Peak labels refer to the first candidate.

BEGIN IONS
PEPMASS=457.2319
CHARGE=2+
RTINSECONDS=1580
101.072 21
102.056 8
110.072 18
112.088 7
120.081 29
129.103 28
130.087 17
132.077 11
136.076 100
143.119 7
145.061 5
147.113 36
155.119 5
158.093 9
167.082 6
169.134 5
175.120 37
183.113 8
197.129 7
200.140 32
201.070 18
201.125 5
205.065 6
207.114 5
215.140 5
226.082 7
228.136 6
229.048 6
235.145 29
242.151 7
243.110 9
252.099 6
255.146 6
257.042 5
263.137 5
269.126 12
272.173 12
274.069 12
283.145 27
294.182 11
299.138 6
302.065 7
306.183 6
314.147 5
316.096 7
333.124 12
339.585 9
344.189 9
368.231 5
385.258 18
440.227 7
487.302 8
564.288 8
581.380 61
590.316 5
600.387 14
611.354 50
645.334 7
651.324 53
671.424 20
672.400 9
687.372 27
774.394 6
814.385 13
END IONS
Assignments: imm(Q) = 101.07, imm(R-NH3) = 112.09, imm(F) = 120.08, imm(Y) = 136.08, y1-NH3 = 158.09, y1 = 175.12, a2 = 235.15, b2 = 263.14, y4 = 564.29, y5 = 651.32, y6 = 814.39
Suggested sequence: VYSFQNR
Estimated confidence: 0.98
Modifications: none
Elemental formula: C41H60N12O12
Matched intensity: 32%
Backbone bonds with an ion: 4 of 6
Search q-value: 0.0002
Order not fixed by the main ion series: F4-N6

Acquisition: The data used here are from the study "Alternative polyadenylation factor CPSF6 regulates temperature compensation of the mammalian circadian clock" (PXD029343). Taxon: Homo sapiens. Sample conditions: strain: U-2 OS; material: cells. Cleavage enzyme: trypsin. Tandem mass spectra were obtained on Q Exactive HF by means of HCD fragmentation.